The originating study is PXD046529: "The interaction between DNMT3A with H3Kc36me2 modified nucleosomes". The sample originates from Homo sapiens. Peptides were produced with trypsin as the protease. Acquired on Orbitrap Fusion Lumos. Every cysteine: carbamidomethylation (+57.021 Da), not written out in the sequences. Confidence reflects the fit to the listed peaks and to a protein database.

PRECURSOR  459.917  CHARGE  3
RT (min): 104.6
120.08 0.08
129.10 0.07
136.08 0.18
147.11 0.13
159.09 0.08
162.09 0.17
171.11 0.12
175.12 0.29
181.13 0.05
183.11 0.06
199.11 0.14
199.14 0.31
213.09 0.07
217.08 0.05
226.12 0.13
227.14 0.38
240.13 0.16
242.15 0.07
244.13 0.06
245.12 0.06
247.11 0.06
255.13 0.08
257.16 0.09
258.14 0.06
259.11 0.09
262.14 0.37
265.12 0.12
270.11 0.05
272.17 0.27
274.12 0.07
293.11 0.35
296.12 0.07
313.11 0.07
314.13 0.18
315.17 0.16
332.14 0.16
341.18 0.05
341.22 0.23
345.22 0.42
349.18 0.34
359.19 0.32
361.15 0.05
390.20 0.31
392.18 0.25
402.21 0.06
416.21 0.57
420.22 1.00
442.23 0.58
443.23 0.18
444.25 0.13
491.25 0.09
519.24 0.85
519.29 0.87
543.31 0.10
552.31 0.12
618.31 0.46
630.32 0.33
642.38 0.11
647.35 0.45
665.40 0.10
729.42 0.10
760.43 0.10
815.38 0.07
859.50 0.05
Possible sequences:
* (ac)-AIYEVLQVASSR, high
Modified residues: acetylation on the N-terminus
Theoretical neutral mass: 1376.7300 Da
Explained intensity: 58%
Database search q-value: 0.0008
Organism: Homo sapiens
Stretches of unproven order: A1-I2
Fragment ions:
* 420.22 = y4
* 519.29 = y5
* 519.24 = b4
* 618.31 = b5
* 647.35 = y6
* 227.14 = b2
* 293.11 = int YE
* 349.18 = y3
* 630.32 = y6-NH3
* 199.14 = a2
* 390.20 = b3
* 175.12 = y1
* 392.18 = int YEV
* 341.22 = int VLQ
* 136.08 = imm(Y)
* 315.17 = y6-H2O^2
* 240.13 = int VAS-H2O
* 171.11 = int VA
* 265.12 = int YE-CO
* 760.43 = y7
* 491.25 = a4
* 242.15 = int LQ
* 258.14 = int VAS
* 402.21 = y4-H2O
* 245.12 = y2-NH3
* 859.50 = y8